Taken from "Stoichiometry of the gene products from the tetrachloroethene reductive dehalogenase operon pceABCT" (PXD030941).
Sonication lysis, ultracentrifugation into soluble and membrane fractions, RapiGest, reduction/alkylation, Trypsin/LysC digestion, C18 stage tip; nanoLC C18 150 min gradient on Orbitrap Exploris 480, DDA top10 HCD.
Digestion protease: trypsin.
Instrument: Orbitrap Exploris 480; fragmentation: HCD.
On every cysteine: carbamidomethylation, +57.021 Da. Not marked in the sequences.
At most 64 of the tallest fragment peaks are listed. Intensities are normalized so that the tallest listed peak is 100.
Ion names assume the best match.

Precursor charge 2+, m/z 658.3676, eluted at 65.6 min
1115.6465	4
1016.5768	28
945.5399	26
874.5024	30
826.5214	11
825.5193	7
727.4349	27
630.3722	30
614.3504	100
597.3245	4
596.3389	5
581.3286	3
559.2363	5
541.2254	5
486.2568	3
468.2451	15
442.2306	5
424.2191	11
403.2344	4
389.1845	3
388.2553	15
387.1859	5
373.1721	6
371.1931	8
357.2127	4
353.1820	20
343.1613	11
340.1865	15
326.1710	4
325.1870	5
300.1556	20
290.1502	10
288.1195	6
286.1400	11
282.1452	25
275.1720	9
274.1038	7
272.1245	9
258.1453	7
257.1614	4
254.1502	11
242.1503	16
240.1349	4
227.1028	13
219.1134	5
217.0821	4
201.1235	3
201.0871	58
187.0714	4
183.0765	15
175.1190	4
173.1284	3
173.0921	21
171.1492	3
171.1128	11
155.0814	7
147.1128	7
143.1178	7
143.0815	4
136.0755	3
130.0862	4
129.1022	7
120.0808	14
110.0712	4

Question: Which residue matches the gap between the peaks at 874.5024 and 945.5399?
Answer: The peaks are 71.0375 apart, matching alanine (A) with residue mass 71.0371.

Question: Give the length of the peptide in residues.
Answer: 12 residues long.

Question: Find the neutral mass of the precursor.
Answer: Mass (neutral) 1314.721 Da, computed as (m/z − 1.00728) × 2.

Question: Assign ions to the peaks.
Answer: 147.11 -> y1, 275.17 -> y2, 388.26 -> y3, 614.35 -> y5, 727.43 -> y6, 874.50 -> y7, 945.54 -> y8, 1016.58 -> y9, 1115.65 -> y10, 201.09 -> b2, 300.16 -> b3, 371.19 -> b4, 442.23 -> b5, 129.10 -> y1-H2O, 130.09 -> y1-NH3, 257.16 -> y2-H2O, 258.15 -> y2-NH3, 596.34 -> y5-H2O, 597.32 -> y5-NH3, 183.08 -> b2-H2O, 282.15 -> b3-H2O, 353.18 -> b4-H2O, 424.22 -> b5-H2O, 173.09 -> a2, 143.08 -> internal-AA, 143.12 -> internal-AV-CO, 171.11 -> internal-AV, 219.11 -> internal-AF, 227.10 -> internal-PE, 242.15 -> internal-LQ, 290.15 -> internal-AAF, 340.19 -> internal-LPE, 403.23 -> internal-AAFL, 468.25 -> internal-PELQ, 120.08 -> F immonium

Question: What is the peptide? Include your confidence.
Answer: {"EAVAAFLPELQK": "99%"}

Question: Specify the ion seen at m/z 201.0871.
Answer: The ion observed at m/z 201.0871 is b2. It represents the first 2 residues (EA), charge 1+.

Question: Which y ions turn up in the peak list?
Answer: y1, y2, y3, y5, y6, y7, y8, y9 and y10.

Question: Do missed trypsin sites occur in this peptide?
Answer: The peptide contains none.

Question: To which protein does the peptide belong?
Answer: TIGR00282 family metallophosphoesterase (GQ588_06310, A0A857DIV5), residues 16 to 27.